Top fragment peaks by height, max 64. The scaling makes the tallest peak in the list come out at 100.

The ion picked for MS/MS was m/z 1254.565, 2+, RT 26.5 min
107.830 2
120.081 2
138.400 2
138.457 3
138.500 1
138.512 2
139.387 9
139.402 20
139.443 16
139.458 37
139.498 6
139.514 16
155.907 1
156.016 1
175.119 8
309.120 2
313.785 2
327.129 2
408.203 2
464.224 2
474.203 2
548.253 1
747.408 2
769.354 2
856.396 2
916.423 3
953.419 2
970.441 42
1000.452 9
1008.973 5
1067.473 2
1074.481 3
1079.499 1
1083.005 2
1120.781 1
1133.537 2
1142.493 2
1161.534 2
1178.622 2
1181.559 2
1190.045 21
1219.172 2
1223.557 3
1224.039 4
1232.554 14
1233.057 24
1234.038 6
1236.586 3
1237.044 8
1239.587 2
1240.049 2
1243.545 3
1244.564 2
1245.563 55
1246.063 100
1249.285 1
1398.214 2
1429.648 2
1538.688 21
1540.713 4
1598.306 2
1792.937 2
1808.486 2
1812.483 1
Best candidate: EGGTFPGGGRYSVTGDNSGFTGTMR (99%)
Modified residues: none; Calculated mass: 2507.1135 Da; Backbone bonds with an ion: 12 of 24; Protein: Outer membrane autotransporter barrel domain protein (Amuc_0584, B2UPE4); Order not fixed by the main ion series: G3-F5, P6-R10, S12-V13, G15-D16, G19-T21, G22-M24
Labelled peaks: 1246.063 prec-NH3++, 1245.563 prec-H2O++, 970.441 y9, 1538.688 b16, 1190.045 y24++, 1000.452 y20-NH3++, 175.119 y1, 1008.973 y20++, 1243.545 y12, 916.423 b10, 1142.493 y11, 464.224 y4, 474.203 b5-H2O, 1161.534 y23++, 1067.473 y10-H2O, 327.129 b4-H2O, 856.396 y8, 953.419 y9-NH3, 120.081 immonium F, 1429.648 y14, 769.354 y7, 548.253 y5-NH3, 1079.499 b11

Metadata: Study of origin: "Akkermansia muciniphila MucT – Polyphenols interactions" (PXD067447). Organism of origin: Akkermansia muciniphila ATCC BAA-835. Sample details: strain: MucT (ATCC BAA-835); material: cells; medium: basal medium; treatment: vehicle control; time: 21 h. The protease used was trypsin. MS/MS on Orbitrap Exploris 480, fragmentation by HCD.